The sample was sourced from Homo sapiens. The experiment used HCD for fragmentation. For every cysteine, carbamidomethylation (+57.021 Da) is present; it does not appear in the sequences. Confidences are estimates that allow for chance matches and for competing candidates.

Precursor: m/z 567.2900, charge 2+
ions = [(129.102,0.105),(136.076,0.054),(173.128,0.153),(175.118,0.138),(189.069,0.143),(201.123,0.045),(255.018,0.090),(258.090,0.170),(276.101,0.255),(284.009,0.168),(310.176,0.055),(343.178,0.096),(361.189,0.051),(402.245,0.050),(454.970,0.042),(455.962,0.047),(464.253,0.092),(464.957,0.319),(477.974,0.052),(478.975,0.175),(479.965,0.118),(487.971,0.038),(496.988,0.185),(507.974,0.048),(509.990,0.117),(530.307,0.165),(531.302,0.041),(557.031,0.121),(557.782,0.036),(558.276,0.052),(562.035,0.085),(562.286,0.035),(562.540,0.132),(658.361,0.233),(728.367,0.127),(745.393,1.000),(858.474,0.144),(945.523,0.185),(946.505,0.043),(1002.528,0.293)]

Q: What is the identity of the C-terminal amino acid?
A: Residue: arginine (R).

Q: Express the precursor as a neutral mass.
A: Neutral mass: 1132.565 Da; formula: (m/z − 1.00728) × 2.

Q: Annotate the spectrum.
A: y1 at 175.118 | y3 at 402.245 | y4 at 530.307 | y5 at 658.361 | y6 at 745.393 | y7 at 858.474 | y9 at 1002.528 | b2 at 189.069 | b3 at 276.101 | y6-NH3 at 728.367 | y8-H2O^2 at 464.253 | b3-H2O at 258.090 | internal-SI-CO at 173.128 | internal-SI at 201.123

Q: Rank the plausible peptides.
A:
* MGSISQQNIR (99%)

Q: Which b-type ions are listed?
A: b2 and b3.